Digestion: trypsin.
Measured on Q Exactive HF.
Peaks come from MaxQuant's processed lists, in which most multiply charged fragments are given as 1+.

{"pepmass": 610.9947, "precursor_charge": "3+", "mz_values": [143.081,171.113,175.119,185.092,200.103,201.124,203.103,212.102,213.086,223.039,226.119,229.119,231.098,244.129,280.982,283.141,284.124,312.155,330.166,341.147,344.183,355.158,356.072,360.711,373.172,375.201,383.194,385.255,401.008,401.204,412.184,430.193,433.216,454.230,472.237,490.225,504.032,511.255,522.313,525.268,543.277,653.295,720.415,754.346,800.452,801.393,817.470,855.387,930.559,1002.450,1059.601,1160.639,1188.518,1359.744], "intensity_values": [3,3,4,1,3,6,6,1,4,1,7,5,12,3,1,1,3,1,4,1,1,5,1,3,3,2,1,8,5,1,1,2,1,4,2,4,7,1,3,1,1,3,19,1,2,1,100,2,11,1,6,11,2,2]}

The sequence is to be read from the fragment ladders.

In neutral form, the 3+ precursor at m/z 610.9947 has a mass of 1829.962 Da.

y ladder, starting at 19.018 for water plus a proton, read from the C-terminus:
y1 175.119: +156.101 = R
y3 385.255: +210.136 = a gap that could be L/I + P
y4 522.313: +137.058 = H
y6 720.415: +198.102 = a gap that could be P + T
y7 817.470: +97.055 = P
y8 930.559: +113.089 = L/I
y9 1059.601: +129.042 = E
y10 1160.639: +101.038 = T
y12 1359.744: +199.105 = a gap that could be A + Q
MH+ minus the last y ion: 471.23 = residues not identified by this step

b-ion series, N-terminus onward, starting at 1.007 (a proton):
b2 143.081: +142.074 = a gap consistent with A + A
b3 244.129: +101.048 = T
b4 373.172: +129.043 = E
b5 472.237: +99.065 = V
b6 543.277: +71.040 = A

b 543.277 plus y 1160.639 differs from the neutral mass plus two protons by 128.06 = Q

That gives [gap 142.074]TEVAQTELP[gap 198.102]H[gap 210.136]R; these steps do not settle the rest. L stands for leucine or isoleucine, which have the same mass.

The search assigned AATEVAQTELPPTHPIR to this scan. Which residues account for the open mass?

- AA: calculated 142.074, observed 142.074
- PT: calculated 198.100, observed 198.102
- PI: calculated 210.137, observed 210.136
Total: 1829.964 Da calculated, 1829.962 Da from the precursor.

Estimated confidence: firm
Fragment matches: y7 817.470, y6 720.415, internal-TE 231.098, y10 1160.639, y8 930.559, y3 385.255, b3-18 226.119, y9 1059.601, internal-TE-28 203.103, internal-EV-28 201.124, internal-EV 229.119, b4-18 355.158, y1 175.119, b5-18 454.230, internal-TEV 330.166, internal-TE-18 213.086, internal-AQ 200.103, b3 244.129, y4 522.313, b4 373.172, b2 143.081, y6(2+) 360.711, internal-VA 171.113, y7-17 800.452, y12 1359.744, b5 472.237, internal-AQTE 430.193, b6-18 525.268, internal-ATEV 401.204, internal-PPTH 433.216, internal-TEL 344.183, b6 543.277, internal-TEV-18 312.155